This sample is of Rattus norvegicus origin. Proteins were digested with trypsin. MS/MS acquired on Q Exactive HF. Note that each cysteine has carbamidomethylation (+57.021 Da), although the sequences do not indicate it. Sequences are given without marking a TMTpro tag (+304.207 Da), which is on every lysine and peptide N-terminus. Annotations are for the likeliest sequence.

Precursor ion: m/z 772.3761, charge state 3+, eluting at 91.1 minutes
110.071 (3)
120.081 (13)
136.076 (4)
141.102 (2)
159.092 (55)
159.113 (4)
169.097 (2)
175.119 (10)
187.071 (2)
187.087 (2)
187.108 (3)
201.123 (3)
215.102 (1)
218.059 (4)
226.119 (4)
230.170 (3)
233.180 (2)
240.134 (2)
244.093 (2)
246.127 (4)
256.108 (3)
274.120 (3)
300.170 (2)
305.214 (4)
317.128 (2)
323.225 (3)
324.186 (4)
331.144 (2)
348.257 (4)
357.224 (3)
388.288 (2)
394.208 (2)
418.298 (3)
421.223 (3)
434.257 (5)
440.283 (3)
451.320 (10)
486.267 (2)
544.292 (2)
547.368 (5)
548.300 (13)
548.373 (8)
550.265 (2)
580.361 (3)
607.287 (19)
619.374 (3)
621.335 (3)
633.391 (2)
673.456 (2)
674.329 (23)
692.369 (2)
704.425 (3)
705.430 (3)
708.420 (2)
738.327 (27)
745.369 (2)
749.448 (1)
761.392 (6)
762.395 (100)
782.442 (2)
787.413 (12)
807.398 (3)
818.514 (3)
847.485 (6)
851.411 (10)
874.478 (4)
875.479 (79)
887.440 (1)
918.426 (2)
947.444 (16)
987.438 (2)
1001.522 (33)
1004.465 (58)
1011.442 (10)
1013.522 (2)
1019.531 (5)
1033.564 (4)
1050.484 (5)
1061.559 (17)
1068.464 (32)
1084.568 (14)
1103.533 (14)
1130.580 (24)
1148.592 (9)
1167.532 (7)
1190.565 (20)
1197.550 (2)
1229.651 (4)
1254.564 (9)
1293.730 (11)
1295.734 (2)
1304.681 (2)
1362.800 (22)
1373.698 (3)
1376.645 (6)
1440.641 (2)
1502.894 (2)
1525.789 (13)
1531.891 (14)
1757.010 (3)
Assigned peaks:
175.119  y1
421.223  y3
550.265  y4
607.287  y5
738.327  y6
851.411  y7
1011.442  y8
1068.464  y9
1167.532  y10
1254.564  y11
1440.641  y12
434.257  b1
548.300  b2
762.395  b4
875.479  b5
1061.559  b6
1148.592  b7
1304.681  b9
357.224  y3-64
486.267  y4-64
674.329  y6-64
787.413  y7-64
947.444  y8-64
1004.465  y9-64
1103.533  y10-64
1190.565  y11-64
1376.645  y12-64
745.369  b4-17
1130.580  b7-18
1229.651  b8-18
619.374  a3
847.485  a5
1033.564  a6
159.113  internal SV-28
169.097  internal SV-18
187.071  internal GE
187.108  internal SV
215.102  internal VD
218.059  internal GC
256.108  internal WS-18
274.120  internal WS
300.170  internal IW
317.128  internal VGC
331.144  internal GCI
159.092  imm(W)
305.214  intact tag
Proposed peptides:
- ENVDIWSVGCIMGEM[Oxidation]VR [99%]
Modifications: oxidation on M15; Matched intensity: 71%; Bonds covered: 14 of 16; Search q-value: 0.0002; Residues the ladder does not order: V3-D4, M15-V16